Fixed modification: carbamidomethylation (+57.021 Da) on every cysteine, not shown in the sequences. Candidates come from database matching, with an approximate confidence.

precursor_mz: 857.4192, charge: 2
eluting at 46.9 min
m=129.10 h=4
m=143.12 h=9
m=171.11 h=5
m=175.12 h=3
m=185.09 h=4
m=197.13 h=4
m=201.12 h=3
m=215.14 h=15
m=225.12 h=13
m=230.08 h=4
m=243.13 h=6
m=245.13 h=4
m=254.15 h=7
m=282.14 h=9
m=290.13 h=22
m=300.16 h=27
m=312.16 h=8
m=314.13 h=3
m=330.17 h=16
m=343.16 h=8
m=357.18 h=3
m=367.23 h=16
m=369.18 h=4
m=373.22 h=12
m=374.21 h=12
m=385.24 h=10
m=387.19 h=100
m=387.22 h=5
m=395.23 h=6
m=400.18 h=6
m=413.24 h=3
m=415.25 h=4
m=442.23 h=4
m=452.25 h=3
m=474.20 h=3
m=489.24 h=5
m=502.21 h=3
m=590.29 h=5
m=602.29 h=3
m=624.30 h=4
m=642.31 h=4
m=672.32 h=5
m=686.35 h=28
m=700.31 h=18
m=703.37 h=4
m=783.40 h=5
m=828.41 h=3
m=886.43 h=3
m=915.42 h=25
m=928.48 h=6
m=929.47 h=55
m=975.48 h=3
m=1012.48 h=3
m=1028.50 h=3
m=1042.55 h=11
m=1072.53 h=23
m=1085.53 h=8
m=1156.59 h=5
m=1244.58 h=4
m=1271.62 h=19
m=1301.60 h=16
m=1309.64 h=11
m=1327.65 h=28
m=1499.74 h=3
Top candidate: ELGIGGDPFKPTDPPSS (99%)
Modifications: none; Calculated monoisotopic mass: 1712.8257 Da; Cleavages seen: 11 of 16; From protein: Slr0326 protein (slr0326, Q55533); Location: 131-147; Species: Synechocystis sp.; Observed mass: 1712.824 Da; Residues whose order the peaks leave open: E1-L2, G6-D7, P11-T12, P15-S17
Labelled peaks: 143.12: int(LG-CO), 171.11: int(LG), 185.09: int(PS), 215.14: a(2)+, 225.12: b(2)-H2O+, 230.08: int(GGD), 243.13: b(2)+, 245.13: int(PF), 282.14: b(3)-H2O+, 290.13: y(3)+, 300.16: b(3)+, 314.13: int(PTD), 343.16: int(IGGD), 369.18: y(4)-H2O+, 373.22: int(PFK), 385.24: a(4)+, 387.19: y(4)+, 395.23: b(4)-H2O+, 413.24: b(4)+, 442.23: int(KPTD), 452.25: b(5)-H2O+, 502.21: y(5)+, 624.30: b(7)-H2O+, 642.31: b(7)+, 686.35: int(PFKPTD), 700.31: y(7)+, 828.41: y(8)+, 886.43: b(9)+, 975.48: y(9)+, 1072.53: y(10)+, 1244.58: y(12)+, 1301.60: y(13)+, 1309.64: b(13)-H2O+, 1327.65: b(13)+

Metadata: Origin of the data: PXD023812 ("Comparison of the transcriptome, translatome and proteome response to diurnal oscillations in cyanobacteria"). The sample originates from Synechocystis sp. PCC 6803 substr. GT-I. Sample details: strain: PCC 6803 substrain GT-I; material: cells; medium: BG-11; setting: turbidostat photobioreactor, artificial day-night light regime, 7% CO2. Protease for the digest: trypsin. Note that the data were acquired on Q Exactive HF with HCD fragmentation.